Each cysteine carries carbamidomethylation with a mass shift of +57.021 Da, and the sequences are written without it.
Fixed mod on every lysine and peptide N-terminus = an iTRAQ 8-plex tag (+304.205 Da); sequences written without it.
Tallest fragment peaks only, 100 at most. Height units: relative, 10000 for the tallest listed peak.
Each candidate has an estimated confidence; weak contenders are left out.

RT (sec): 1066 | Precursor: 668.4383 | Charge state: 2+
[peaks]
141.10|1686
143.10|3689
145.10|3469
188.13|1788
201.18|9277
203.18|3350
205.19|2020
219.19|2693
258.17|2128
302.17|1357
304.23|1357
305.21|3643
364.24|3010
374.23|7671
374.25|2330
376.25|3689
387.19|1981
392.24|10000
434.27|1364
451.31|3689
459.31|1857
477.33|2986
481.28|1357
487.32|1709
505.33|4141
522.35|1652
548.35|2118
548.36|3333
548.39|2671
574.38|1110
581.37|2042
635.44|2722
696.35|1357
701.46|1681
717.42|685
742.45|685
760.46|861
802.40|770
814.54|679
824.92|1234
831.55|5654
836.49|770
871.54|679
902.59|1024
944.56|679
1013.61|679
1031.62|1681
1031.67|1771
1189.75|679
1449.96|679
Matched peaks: {"451.31": "y1 +K", "522.35": "y2 +A", "635.44": "y3 +L", "831.55": "y5 +PV", "392.24": "b1 +S", "505.33": "b2 +I", "701.46": "b4 +PV", "814.54": "b5 +L", "487.32": "b2-H2O", "364.24": "a1", "477.33": "a2", "574.38": "a3"}
Leading candidate: SIPVLAK
Probability correct: 95%
Other candidates: nothing close
Modified residues: only the fixed ones | Elemental formula: C48[13C]14H110N14[15N]2O15 | Calculated mass: 1334.8747 Da | Backbone bonds with an ion: 5 of 6 | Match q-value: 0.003 | Source protein: Ubiquitin-conjugating enzyme E2 variant 2 (Ube2v2, Q7M767) | Residues: 102-108 | Species: Rattus norvegicus | Order taken from the database: P3-V4

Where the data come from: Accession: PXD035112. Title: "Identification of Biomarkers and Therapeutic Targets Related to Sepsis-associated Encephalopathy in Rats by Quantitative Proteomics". The material is from Rattus norvegicus. The sample: strain: Sprague-Dawley; material: whole brain tissue; time: 24 h after surgery; mixed groups: cecal ligation and puncture sepsis and sham surgery. Digestion: trypsin. Instrument | TripleTOF 5600.